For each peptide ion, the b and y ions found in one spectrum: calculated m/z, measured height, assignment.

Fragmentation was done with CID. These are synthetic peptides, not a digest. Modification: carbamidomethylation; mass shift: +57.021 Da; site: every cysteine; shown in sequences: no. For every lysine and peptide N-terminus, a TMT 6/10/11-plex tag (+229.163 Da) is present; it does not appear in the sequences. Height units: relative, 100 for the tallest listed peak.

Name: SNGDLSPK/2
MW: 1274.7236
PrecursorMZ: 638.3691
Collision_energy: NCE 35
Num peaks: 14
317.202 4 b1
376.276 13 y1
431.245 5 b2
473.328 61 y2
488.267 6 b3
560.361 23 y3
603.294 100 b4
673.445 64 y4
716.378 16 b5
788.472 3 y5
803.410 29 b6
845.493 6 y6
900.462 1 b7
959.536 6 y7

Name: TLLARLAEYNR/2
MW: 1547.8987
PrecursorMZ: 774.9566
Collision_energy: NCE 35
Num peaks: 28
331.218 13 b1
392.766 6 b5^2
444.302 9 b2
449.308 6 b6^2
452.225 79 y3
461.249 4 y7^2
484.826 4 b7^2
496.767 3 y8^2
549.348 20 b8^2
553.309 14 y9^2
557.386 16 b3
581.268 9 y4
609.851 24 y10^2
628.423 16 b4
630.879 10 b9^2
652.305 13 y5
687.901 83 b10^2
765.389 100 y6
784.524 13 b5
897.608 7 b6
921.490 3 y7
968.645 13 b7
992.527 9 y8
1097.688 96 b8
1105.611 6 y9
1218.695 4 y10
1260.751 7 b9
1374.794 40 b10

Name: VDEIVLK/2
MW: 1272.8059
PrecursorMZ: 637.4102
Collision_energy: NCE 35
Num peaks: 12
329.239 19 b1
376.276 44 y1
444.266 100 b2
489.360 47 y2
573.308 58 b3
588.428 47 y3
686.392 41 b4
701.512 39 y4
785.461 45 b5
830.555 72 y5
898.545 30 b6
945.582 46 y6

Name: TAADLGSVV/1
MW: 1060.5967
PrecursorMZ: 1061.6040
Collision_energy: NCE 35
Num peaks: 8
331.218 3 b1
402.255 8 b2
473.292 11 b3
588.319 100 b4
701.403 34 b5
758.425 32 b6
845.457 66 b7
944.525 67 b8